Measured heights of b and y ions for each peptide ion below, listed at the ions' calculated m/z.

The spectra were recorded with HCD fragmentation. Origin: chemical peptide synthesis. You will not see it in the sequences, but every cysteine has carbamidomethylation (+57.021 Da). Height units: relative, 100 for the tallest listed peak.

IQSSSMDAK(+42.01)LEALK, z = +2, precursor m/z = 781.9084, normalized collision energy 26
147.113: 5.0 y1
242.150: 47.0 b2
260.197: 3.0 y2
329.182: 10.0 b3
331.234: 6.0 y3
416.214: 1.0 b4
460.277: 8.0 y4
573.361: 9.0 y5
634.286: 1.0 b6
661.337: 2.0 y12²⁺
725.366: 9.0 y13²⁺
743.466: 7.0 y6
749.313: 2.0 b7
814.503: 10.0 y7
929.530: 19.0 y8
990.456: 1.0 b9
1060.571: 14.0 y9
1147.603: 15.0 y10
1232.583: 1.0 b11
1234.635: 21.0 y11
1321.667: 100.0 y12

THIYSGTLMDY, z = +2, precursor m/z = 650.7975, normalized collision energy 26
182.081: 65.0 y1
239.114: 10.0 b2
297.108: 100.0 y2
352.198: 19.0 b3
380.685: 5.0 b7²⁺
428.149: 22.0 y3
437.227: 7.0 b8²⁺
502.747: 4.0 b9²⁺
515.261: 14.0 b4
541.233: 4.0 y4
560.261: 3.0 b10²⁺
602.293: 8.0 b5
659.315: 7.0 b6
760.362: 56.0 b7
873.446: 92.0 b8
1004.487: 68.0 b9
1119.514: 52.0 b10

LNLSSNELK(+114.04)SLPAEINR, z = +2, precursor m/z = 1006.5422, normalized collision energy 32
175.119: 7.0 y1
228.134: 34.0 b2
289.162: 8.0 y2
341.218: 7.0 b3
402.246: 11.0 y3
428.250: 3.0 b4
531.289: 4.0 y4
602.326: 4.0 y5
629.325: 2.0 b6
699.378: 100.0 y6
758.368: 7.0 b7
812.462: 20.0 y7
836.437: 3.0 y14²⁺
871.452: 3.0 b8
892.979: 2.0 y15²⁺
899.495: 59.0 y8
950.000: 3.0 y16²⁺
1113.590: 2.0 b9
1141.632: 31.0 y9
1200.622: 1.0 b10
1254.716: 17.0 y10
1383.759: 10.0 y11
1497.802: 7.0 y12
1584.834: 8.0 y13
1671.866: 7.0 y14

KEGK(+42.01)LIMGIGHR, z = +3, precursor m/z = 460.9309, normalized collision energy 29
175.119: 14.0 y1
185.103: 4.0 y3²⁺
241.645: 7.0 y4²⁺
243.140: 5.0 b4²⁺
258.145: 2.0 b2
270.156: 9.0 y5²⁺
299.682: 4.0 b5²⁺
312.178: 6.0 y2
335.676: 16.0 y6²⁺
356.224: 2.0 b6²⁺
369.199: 44.0 y3
482.283: 13.0 y4
485.272: 31.0 b4
539.305: 100.0 y5
562.324: 2.0 y10²⁺
598.356: 68.0 b5
670.345: 82.0 y6
711.440: 44.0 b6
783.429: 9.0 y7
842.480: 2.0 b7
896.513: 3.0 y8
899.502: 12.0 b8

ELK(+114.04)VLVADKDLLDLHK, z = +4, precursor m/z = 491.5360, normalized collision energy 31
147.113: 7.0 y1
199.132: 2.0 y3²⁺
243.134: 3.0 b2
256.645: 2.0 y4²⁺
284.172: 13.0 y2
292.674: 3.0 b4²⁺
313.187: 3.0 y5²⁺
369.729: 2.0 y6²⁺
389.884: 4.0 y10³⁺
397.256: 17.0 y3
422.907: 4.0 y11³⁺
427.243: 2.0 y7²⁺
485.272: 9.0 b3
491.290: 16.0 y8²⁺
491.782: 7.0 b8²⁺
512.283: 26.0 y4
548.803: 17.0 y9²⁺
574.337: 4.0 y14³⁺
584.322: 100.0 y10²⁺
625.367: 18.0 y5
633.856: 72.0 y11²⁺
690.398: 22.0 y12²⁺
697.424: 8.0 b5
738.451: 11.0 y6
739.932: 3.0 y13²⁺
853.478: 21.0 y7
981.573: 4.0 y8
982.557: 2.0 b8
1096.600: 6.0 y9
1167.637: 3.0 y10

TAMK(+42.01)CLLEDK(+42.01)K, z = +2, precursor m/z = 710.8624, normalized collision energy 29
147.113: 12.0 y1
173.092: 32.0 b2
304.133: 7.0 b3
317.218: 43.0 y2
432.245: 27.0 y3
474.238: 17.0 b4
559.300: 31.0 y8²⁺
561.288: 40.0 y4
624.820: 47.0 y9²⁺
634.269: 6.0 b5
660.339: 5.0 y10²⁺
674.372: 41.0 y5
747.353: 6.0 b6
787.456: 37.0 y6
860.437: 4.0 b7
947.487: 100.0 y7
989.479: 2.0 b8
1104.506: 2.0 b9
1117.592: 46.0 y8
1248.633: 24.0 y9
1319.670: 2.0 y10

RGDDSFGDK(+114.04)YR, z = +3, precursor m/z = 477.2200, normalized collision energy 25
175.119: 6.0 y1
266.112: 2.0 b5²⁺
290.664: 6.0 y3²⁺
329.157: 3.0 b3
338.182: 22.0 y2
339.646: 2.0 b6²⁺
348.177: 14.0 y4²⁺
368.156: 2.0 b7²⁺
376.688: 26.0 y5²⁺
444.184: 24.0 b4
450.222: 14.0 y6²⁺
493.738: 5.0 y7²⁺
531.216: 100.0 b5
546.739: 5.0 b9²⁺
580.320: 18.0 y3
628.271: 1.0 b10²⁺
678.284: 23.0 b6
695.347: 29.0 y4
735.306: 9.0 b7
752.369: 83.0 y5
850.333: 8.0 b8
899.437: 5.0 y6

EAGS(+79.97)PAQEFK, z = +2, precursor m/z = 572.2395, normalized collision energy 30
147.113: 40.0 y1
201.087: 15.0 b2
258.108: 5.0 b3
294.181: 45.0 y2
360.190: 14.0 y6²⁺
551.282: 32.0 y4
622.320: 44.0 y5
719.372: 100.0 y6
886.371: 4.0 y7
943.392: 26.0 y8

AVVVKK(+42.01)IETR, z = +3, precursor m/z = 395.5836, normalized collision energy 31
171.113: 30.0 b2
175.119: 16.0 y1
270.181: 4.0 b3
276.167: 38.0 y2
344.703: 3.0 y5²⁺
405.209: 19.0 y3
408.751: 99.0 y6²⁺
458.285: 43.0 y7²⁺
497.345: 9.0 b5
507.819: 26.0 y8²⁺
518.293: 50.0 y4
557.353: 3.0 y9²⁺
688.399: 100.0 y5
816.494: 90.0 y6
915.562: 14.0 y7

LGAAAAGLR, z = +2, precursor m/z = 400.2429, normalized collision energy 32
171.113: 67.0 b2
175.119: 34.0 y1
242.150: 34.0 b3
244.153: 1.0 y5²⁺
279.672: 1.0 y6²⁺
288.203: 2.0 y2
313.187: 7.0 b4
345.224: 19.0 y3
384.224: 3.0 b5
416.262: 45.0 y4
487.299: 70.0 y5
558.336: 57.0 y6
629.373: 36.0 y7
686.394: 100.0 y8

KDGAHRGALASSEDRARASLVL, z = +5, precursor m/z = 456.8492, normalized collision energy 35
132.102: 74.7 y1
231.170: 8.0 y2
244.129: 9.3 b2
361.688: 4.0 b7²⁺
397.207: 48.0 b8²⁺
443.285: 14.7 y8²⁺
453.749: 60.0 b9²⁺
489.267: 26.7 b10²⁺
500.799: 18.7 y9²⁺
520.290: 8.0 y15³⁺
532.783: 5.3 b11²⁺
565.320: 22.7 y10²⁺
608.836: 60.0 y11²⁺
646.328: 13.3 b19³⁺
652.352: 100.0 y12²⁺
665.348: 58.7 b6
687.870: 40.0 y13²⁺

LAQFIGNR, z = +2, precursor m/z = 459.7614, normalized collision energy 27
175.119: 6.0 y1
185.128: 39.0 b2
230.137: 7.0 y4²⁺
289.162: 5.0 y2
303.672: 1.0 y5²⁺
313.187: 32.0 b3
346.183: 84.0 y3
367.701: 15.0 y6²⁺
403.219: 3.0 y7²⁺
459.267: 74.0 y4
460.255: 23.0 b4
573.340: 1.0 b5
606.336: 100.0 y5
734.394: 57.0 y6
805.432: 30.0 y7